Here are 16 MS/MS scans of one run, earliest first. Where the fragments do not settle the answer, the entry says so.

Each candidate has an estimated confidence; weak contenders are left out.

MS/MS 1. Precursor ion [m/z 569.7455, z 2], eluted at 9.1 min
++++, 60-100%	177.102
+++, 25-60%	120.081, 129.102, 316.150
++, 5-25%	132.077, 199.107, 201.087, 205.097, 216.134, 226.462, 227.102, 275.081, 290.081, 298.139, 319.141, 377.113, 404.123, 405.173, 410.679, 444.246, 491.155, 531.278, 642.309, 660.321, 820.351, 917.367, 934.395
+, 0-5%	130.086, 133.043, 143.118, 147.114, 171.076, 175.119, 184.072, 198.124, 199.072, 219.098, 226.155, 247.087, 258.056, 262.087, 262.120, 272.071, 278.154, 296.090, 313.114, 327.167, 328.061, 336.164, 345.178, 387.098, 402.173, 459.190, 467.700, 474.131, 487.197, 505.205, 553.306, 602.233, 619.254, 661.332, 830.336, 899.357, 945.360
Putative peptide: no reliable match

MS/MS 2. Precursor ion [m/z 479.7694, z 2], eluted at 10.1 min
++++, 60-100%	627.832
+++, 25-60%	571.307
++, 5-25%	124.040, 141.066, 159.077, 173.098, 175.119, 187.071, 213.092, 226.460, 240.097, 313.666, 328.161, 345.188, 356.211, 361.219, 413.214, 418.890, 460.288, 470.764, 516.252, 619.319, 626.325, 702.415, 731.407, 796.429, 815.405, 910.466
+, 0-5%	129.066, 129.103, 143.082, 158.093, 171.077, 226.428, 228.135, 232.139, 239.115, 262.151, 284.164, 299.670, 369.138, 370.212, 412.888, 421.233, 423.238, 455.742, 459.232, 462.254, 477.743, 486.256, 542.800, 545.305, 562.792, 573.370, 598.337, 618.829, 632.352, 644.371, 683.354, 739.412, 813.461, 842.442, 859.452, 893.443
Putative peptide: QQEIVVSR
Chance of being right: 95%
Chemical formula: C40H71N13O14
Share of listed intensity explained: 15%
Protein: Splicing factor 3B subunit 3 (SF3B3, Q15393)
Species: Homo sapiens
Annotation: 175.12 [y1+], 262.15 [y2+], 361.22 [y3+], 460.29 [y4+], 573.37 [y5+], 702.42 [y6+], 158.09 [y1-NH3+], 239.12 [b2-H2O+], 240.10 [b2-NH3+], 369.14 [b3-NH3+], 470.76 [prec-H2O++]

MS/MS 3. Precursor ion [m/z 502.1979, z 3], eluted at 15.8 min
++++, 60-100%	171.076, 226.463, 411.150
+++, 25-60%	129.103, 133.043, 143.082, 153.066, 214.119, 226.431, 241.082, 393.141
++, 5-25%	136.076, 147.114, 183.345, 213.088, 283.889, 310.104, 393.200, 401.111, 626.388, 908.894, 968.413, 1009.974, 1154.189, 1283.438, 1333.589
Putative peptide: not identified

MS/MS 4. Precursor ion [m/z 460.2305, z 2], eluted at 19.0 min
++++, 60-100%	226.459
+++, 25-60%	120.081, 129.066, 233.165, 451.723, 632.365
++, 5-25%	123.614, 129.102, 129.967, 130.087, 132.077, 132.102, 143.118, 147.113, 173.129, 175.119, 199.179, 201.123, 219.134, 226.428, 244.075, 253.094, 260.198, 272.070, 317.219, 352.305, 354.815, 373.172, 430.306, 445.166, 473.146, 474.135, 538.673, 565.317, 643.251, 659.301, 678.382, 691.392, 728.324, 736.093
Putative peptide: unidentified

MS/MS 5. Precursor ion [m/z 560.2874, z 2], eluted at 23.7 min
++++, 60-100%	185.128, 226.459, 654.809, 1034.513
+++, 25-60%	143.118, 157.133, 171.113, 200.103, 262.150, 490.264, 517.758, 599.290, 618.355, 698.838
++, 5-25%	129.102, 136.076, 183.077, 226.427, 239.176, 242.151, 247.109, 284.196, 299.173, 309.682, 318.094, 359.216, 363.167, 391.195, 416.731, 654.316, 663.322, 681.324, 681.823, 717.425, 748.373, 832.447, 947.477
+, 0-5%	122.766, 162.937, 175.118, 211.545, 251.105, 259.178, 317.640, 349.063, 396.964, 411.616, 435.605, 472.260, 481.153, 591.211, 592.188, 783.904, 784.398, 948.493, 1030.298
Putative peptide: unknown
Seems to contain ions of: IAVAQYSDDVKVESR [z=3] - 175.12 [y1+], 185.13 [b2+], 262.15 [y2+], 284.20 [b3+], 391.20 [y3+], 490.26 [y4+], 618.36 [y5+], 717.43 [y6+], 832.45 [y7+], 947.48 [y8+], 1034.51 [y9+]

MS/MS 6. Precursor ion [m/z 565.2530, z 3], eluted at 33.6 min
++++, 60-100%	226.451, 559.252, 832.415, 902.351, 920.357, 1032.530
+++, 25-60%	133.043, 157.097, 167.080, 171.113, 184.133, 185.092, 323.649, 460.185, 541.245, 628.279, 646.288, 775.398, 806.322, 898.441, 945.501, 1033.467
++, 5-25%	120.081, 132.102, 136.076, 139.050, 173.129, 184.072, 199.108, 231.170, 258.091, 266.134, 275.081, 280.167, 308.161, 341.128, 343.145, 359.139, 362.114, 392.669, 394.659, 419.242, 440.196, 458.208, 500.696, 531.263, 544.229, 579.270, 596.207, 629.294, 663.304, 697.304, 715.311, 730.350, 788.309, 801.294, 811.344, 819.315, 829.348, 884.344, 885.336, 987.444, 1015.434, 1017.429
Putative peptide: unassigned

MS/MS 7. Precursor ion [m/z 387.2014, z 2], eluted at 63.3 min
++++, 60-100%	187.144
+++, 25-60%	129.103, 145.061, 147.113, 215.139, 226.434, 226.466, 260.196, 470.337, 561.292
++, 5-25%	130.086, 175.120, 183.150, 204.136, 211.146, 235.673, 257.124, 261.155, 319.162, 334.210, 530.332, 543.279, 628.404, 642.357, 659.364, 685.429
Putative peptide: no reliable match

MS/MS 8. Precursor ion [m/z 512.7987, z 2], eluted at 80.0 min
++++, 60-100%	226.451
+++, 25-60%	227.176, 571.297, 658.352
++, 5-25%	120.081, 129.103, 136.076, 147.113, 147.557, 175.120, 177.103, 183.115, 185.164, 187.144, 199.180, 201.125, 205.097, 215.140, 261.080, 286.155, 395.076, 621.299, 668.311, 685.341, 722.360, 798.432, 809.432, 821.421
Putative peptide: LLLNPGNQR
Chance of being right: 85%
Also possible: other (prob. 15%)
Chemical formula: C44H77N15O13
Share of listed intensity explained: 32%
Protein: Tyrosine-protein kinase Yes (YES1, P07947)
Species: Homo sapiens
Annotation: 175.12 [y1+], 571.30 [y5+], 286.16 [y5++], 685.34 [y6+], 798.43 [y7+], 227.18 [b2+], 668.31 [y6-NH3+], 199.18 [a2+]

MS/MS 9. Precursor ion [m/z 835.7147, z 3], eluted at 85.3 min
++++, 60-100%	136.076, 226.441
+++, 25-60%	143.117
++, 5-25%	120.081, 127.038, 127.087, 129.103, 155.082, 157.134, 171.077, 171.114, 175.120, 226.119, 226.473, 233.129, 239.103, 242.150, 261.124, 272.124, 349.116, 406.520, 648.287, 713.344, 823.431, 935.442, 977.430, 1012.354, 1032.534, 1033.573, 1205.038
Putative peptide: no reliable match

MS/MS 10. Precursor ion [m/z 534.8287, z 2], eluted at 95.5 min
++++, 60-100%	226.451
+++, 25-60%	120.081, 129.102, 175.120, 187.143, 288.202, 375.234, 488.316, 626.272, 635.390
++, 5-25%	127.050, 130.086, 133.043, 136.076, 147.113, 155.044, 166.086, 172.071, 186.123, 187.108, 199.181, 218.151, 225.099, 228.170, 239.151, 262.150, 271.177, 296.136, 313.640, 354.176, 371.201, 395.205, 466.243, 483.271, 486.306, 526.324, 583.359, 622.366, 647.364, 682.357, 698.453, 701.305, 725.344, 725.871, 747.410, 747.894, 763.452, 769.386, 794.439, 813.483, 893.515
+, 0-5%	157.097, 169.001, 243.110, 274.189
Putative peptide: VRDIVPTLR
Chance of being right: 75%
Also possible: other (prob. 25%)
Annotation: 175.12 [y1+], 288.20 [y2+], 486.31 [y4+], 698.45 [y6+], 813.48 [y7+], 371.20 [b3+], 583.36 [b5+], 271.18 [y2-NH3+], 239.15 [b2-NH3+], 354.18 [b3-NH3+], 763.45 [b7-H2O+], 526.32 [prec-NH3++]
Likely co-fragmented peptide: SHAVAC(cam)VNQFIISR [z=3] - 225.10 [b2+], 262.15 [y2+], 296.14 [b3+], 375.23 [y3+], 395.21 [b4+], 466.24 [b5+], 488.32 [y4+], 626.27 [b6+], 635.39 [y5+], 725.34 [b7+]

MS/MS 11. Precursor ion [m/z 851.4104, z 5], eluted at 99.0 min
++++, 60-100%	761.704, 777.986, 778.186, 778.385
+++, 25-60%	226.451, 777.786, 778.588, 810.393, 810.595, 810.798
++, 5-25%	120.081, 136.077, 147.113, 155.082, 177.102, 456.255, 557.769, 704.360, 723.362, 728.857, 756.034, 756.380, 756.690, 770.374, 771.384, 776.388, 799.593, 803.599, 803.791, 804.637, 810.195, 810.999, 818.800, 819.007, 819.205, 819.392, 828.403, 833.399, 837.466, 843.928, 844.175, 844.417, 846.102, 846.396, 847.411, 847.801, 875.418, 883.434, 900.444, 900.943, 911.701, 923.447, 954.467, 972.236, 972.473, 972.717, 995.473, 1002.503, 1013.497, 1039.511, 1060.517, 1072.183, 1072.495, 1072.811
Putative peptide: no confident match

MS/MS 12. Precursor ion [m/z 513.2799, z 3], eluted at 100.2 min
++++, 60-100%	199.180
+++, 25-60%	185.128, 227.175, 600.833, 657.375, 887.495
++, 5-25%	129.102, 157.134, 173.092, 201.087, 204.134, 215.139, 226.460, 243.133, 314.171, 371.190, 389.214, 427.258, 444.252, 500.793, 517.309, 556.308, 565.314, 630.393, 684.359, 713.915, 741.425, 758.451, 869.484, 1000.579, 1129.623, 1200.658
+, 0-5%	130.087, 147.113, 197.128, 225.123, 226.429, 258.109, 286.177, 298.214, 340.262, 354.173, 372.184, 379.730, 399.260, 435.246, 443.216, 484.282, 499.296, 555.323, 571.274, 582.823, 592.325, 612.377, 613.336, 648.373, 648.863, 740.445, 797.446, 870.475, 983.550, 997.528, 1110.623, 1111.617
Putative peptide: none found
Seems to contain ions of: ILLAELEQLKGQGK [z=3] - 147.11 [y1+], 204.13 [y2+], 227.18 [b2+], 340.26 [b3+], 389.21 [y4+], 517.31 [y5+], 630.39 [y6+], 758.45 [y7+], 887.50 [y8+], 1000.58 [y9+], 1129.62 [y10+], 1200.66 [y11+]

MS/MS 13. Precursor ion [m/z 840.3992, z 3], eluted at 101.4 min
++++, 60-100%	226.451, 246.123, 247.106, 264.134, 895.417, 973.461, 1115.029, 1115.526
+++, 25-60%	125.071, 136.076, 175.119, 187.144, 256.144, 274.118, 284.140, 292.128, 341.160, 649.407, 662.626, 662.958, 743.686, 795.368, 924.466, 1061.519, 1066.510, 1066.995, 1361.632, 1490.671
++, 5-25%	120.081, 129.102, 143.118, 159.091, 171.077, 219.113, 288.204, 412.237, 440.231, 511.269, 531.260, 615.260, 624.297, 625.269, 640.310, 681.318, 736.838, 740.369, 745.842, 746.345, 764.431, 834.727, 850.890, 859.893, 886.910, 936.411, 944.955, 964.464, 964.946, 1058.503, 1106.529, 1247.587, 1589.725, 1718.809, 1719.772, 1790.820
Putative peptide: none found

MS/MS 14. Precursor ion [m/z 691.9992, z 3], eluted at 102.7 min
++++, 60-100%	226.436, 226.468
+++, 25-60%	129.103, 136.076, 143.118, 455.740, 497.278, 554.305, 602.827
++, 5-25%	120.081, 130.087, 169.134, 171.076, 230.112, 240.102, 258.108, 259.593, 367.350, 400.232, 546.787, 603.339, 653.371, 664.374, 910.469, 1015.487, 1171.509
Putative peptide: unidentified

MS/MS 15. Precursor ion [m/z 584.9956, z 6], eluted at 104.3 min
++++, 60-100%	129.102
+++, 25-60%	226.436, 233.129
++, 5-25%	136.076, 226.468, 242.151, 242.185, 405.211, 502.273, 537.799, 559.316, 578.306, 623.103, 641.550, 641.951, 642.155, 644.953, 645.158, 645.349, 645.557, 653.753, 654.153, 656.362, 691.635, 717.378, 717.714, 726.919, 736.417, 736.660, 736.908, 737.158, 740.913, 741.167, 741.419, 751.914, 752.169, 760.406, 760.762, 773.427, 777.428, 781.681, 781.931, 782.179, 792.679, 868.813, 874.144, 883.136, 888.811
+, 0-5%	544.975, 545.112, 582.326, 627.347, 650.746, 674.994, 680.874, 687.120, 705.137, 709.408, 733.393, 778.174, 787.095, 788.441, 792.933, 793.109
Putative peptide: unknown

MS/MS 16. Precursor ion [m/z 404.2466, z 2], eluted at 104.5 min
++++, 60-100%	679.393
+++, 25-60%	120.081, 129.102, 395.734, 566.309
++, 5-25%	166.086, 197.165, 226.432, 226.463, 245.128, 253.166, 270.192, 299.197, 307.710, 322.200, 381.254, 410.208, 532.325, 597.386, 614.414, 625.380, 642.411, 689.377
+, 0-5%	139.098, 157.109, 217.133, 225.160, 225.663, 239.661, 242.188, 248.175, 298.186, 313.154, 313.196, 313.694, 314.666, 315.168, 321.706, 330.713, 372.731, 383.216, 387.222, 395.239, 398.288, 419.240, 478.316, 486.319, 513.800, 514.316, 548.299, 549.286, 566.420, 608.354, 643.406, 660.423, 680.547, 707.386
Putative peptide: no reliable match

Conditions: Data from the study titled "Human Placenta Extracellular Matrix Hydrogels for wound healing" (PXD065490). Sample source (organism): Homo sapiens. Recorded for this sample: material: decellularized placental extracellular matrix. For digestion, trypsin was used. Instrument used: Orbitrap Exploris 480.